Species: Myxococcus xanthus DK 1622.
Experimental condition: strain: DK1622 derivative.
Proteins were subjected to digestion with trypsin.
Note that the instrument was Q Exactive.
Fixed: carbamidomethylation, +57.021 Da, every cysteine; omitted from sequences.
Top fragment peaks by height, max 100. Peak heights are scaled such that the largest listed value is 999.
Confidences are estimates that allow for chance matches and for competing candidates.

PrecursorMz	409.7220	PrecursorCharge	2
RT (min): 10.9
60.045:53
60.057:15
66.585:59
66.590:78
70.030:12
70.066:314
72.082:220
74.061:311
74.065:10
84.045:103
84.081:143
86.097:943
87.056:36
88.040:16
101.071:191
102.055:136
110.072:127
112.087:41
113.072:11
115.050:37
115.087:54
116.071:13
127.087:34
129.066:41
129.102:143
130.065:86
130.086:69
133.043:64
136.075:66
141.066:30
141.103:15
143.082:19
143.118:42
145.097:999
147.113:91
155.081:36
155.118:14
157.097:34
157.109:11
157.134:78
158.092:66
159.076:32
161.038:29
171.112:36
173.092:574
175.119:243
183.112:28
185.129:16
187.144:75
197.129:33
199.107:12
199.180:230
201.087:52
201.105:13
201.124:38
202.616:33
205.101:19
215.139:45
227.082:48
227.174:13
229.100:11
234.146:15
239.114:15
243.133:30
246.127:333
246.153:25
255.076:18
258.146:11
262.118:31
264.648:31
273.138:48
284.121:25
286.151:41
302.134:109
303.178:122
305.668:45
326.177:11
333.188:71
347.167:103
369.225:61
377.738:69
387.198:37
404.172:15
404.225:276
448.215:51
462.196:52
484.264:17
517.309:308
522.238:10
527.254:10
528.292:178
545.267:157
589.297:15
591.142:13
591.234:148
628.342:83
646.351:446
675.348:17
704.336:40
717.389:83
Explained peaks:
y1 +R 175.12
y2 +A 246.15
y3 +G 303.18
y4 +T 404.23
y4++ 202.62
y5 +L 517.31
y6 +E 646.35
y7 +A 717.39
b2 +TA 173.09
b3 +E 302.13
y1-H2O 157.11
y1-NH3 158.09
y3-NH3 286.15
y4-NH3 387.20
y6-H2O 628.34
b2-H2O 155.08
b3-H2O 284.12
a1 74.06
a2 145.10
internal GA-CO 101.07
internal GA 129.07
internal TG-H2O 141.07
internal TG 159.08
internal LT-CO 187.14
internal LT-H2O 197.13
internal AE 201.09
internal LT 215.14
internal EL 243.13
immonium E-H2O 84.05
immonium L/I 86.10
immonium E 102.06
immonium R-NH3 112.09
Shortlist:
- TAELTGAR (prob. 99%)
PTMs: none | Calculated monoisotopic mass: 817.4294 Da | Intensity explained: 58% | Cleavages seen: 7 of 7 | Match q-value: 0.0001 | Protein: NADH-quinone oxidoreductase subunit D (nuoD, Q1D8S7) | Observed mass: 817.429 Da | Residues whose order the peaks leave open: none